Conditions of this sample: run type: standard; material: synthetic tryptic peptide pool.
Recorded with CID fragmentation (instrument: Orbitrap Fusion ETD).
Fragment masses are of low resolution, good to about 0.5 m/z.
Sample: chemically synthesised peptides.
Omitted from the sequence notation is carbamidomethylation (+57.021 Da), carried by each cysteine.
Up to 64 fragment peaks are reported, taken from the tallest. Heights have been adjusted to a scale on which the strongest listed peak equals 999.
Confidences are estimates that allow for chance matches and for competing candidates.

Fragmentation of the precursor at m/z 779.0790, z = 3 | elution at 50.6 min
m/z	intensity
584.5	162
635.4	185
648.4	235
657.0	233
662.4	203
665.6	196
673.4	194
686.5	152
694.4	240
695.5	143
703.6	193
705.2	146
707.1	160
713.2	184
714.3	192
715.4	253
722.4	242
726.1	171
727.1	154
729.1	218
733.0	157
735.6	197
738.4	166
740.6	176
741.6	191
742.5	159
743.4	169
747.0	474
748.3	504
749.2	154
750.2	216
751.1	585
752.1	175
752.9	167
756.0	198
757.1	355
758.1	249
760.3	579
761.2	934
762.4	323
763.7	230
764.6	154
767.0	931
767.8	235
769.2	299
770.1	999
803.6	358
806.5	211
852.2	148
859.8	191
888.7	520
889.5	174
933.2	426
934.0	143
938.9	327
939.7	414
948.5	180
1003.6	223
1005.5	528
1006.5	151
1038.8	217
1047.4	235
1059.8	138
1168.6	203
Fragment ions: y6 (748.3); y8 (948.5); y9 (1005.5); y10 (1168.6); y11++ (635.4); y19++ (1047.4); b13++ (694.4); b16++ (852.2); y6 isotope (749.2); y9 isotope (1006.5)
Candidate peptides:
#1 LKSPLETLALTYGSLDEEDLK (prob. 99%)
Molecular formula: C104H171N23O37
Monoisotopic mass: 2334.2206 Da
Share of listed intensity explained: 14%
Bonds covered: 7 of 20
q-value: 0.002
Order not fixed by the main ion series: L1-K2, S3-L10, S14-L15, E17-K21